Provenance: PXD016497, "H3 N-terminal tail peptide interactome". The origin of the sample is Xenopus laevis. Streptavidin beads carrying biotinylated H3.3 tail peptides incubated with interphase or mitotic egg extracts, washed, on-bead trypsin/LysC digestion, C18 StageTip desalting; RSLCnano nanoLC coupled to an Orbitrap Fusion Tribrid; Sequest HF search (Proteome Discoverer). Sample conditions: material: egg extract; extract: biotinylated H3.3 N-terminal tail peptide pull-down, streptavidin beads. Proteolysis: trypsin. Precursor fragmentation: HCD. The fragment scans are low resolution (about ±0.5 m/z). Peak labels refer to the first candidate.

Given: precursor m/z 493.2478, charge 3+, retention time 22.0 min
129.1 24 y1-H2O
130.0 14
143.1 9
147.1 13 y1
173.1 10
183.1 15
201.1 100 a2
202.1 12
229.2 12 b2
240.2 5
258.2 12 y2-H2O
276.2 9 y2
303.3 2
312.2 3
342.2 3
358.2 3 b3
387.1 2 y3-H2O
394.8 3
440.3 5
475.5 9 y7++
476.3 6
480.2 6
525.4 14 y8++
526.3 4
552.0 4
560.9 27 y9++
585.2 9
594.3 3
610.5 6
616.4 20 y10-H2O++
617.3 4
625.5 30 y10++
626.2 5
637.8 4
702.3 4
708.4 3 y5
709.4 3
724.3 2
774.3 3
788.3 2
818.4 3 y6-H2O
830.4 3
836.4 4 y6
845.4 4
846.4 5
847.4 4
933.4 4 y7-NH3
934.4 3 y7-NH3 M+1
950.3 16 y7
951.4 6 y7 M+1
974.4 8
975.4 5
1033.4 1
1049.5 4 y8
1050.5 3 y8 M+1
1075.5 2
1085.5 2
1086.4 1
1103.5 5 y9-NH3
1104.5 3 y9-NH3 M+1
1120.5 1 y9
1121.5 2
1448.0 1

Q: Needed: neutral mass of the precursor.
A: Using (m/z − 1.00728) × 3, the mass is 1476.722 Da.

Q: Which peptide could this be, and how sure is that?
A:
1) DLEAVNQRFEEK	0.99

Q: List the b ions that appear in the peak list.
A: b2 and b3.

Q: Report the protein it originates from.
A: Myosin-9 (myh9.L, O93522), residues 1393 to 1404 (shared; other genes: 1).

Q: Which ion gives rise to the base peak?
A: The peak at m/z 201.1 belongs to a2, i.e. the first 2 residues (DL), charge 1+, minus CO.

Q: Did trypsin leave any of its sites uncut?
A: 1, on the C-terminal side of R8.